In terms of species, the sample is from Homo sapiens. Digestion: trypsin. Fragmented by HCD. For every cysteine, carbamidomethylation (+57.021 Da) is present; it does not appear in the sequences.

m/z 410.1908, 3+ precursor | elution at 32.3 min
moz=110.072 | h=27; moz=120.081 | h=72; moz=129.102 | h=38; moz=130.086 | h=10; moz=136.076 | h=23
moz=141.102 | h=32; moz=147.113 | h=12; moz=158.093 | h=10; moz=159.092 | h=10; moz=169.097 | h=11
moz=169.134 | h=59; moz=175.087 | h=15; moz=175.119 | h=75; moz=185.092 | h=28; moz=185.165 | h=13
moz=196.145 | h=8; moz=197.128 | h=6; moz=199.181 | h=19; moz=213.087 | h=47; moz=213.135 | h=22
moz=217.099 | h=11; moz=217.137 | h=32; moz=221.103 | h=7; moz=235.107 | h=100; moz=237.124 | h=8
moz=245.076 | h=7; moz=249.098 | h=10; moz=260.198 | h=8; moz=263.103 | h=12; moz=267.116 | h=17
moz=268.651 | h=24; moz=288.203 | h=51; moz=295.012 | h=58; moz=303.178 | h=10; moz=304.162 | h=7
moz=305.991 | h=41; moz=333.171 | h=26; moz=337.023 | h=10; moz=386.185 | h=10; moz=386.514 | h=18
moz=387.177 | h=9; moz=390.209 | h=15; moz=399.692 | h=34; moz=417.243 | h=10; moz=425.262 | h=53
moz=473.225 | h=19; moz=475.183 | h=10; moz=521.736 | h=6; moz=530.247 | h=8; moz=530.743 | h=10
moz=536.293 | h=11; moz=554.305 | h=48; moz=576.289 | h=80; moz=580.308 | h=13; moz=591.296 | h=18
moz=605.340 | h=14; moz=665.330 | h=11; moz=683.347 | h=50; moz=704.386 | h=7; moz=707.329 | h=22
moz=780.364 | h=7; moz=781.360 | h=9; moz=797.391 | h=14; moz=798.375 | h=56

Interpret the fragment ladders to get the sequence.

A neutral mass of 1227.551 Da follows from the precursor at m/z 410.1908 with charge 3+.

y series (read from the C-terminus; start 19.018, water plus a proton):
y1 175.119: +156.101 = R
y2 288.203: +113.084 = L/I
y3 425.262: +137.059 = H
y4 554.305: +129.043 = E
y5 683.347: +129.042 = E
y6 798.375: +115.028 = tentatively D
From the last y ion up to MH+: 430.18 = an open gap

Together the steps give [430.18][115.028]EEHLR, with each open stretch written as its mass. I and L are not distinguished.

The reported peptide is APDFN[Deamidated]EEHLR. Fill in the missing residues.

Gap 430.18 -> APDF (430.185)
Gap 115.028 -> N[Deamidated] (115.027)
Whole peptide: calculated 1227.552 Da, measured 1227.551.

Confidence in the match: 99%
Peaks accounted for:
235.107  internal DF-CO
175.119  y(1)
120.081  imm F
798.375  y(6)
425.262  y(3)
288.203  y(2)
683.347  y(5)
554.305  y(4)
213.087  internal PD
399.692  y(6)²⁺
141.102  a(2)
185.092  internal PD-CO
110.072  imm H
333.171  y(5)-H2O²⁺
268.651  y(4)-H2O²⁺
213.135  y(3)²⁺
473.225  y(7)²⁺
386.514  y(9)³⁺
263.103  internal DF
536.293  y(4)-H2O
169.097  b(2)
475.183  internal PDFN[Deamidated]
158.093  y(1)-NH3
530.743  y(8)²⁺
780.364  y(6)-H2O
245.076  internal N[Deamidated]E
521.736  y(8)-H2O²⁺